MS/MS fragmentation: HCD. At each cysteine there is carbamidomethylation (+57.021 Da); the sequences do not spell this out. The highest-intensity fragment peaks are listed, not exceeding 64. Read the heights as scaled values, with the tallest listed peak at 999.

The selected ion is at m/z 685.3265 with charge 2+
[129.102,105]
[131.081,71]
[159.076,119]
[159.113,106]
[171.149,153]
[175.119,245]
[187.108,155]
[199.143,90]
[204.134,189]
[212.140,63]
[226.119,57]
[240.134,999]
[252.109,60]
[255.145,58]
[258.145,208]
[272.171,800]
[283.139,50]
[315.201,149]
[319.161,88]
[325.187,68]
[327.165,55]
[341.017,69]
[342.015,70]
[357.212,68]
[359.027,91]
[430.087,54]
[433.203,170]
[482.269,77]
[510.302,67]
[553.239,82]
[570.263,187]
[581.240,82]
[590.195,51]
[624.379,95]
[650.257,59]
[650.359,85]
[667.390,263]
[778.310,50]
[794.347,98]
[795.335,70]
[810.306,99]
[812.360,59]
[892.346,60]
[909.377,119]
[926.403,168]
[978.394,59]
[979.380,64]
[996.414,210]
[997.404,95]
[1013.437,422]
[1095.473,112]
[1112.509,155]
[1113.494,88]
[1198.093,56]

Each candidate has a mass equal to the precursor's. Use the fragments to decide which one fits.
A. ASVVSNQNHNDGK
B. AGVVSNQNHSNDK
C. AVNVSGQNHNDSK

A.

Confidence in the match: 99%
Annotated peaks:
* 129.102 = y1-H2O+
* 131.081 = a2+
* 159.076 = b2+
* 171.149 = VV-CO internal
* 187.108 = y2-NH3+
* 199.143 = VV internal
* 204.134 = y2+
* 240.134 = b3-H2O+
* 252.109 = NH internal
* 258.145 = b3+
* 319.161 = y3+
* 357.212 = b4+
* 433.203 = y4+
* 553.239 = y5-NH3+
* 570.263 = y5+
* 794.347 = y7-H2O+
* 795.335 = y7-NH3+
* 812.360 = y7+
* 909.377 = y8-NH3+
* 926.403 = y8+
* 996.414 = y9-NH3+
* 1013.437 = y9+
* 1095.473 = y10-NH3+
* 1112.509 = y10+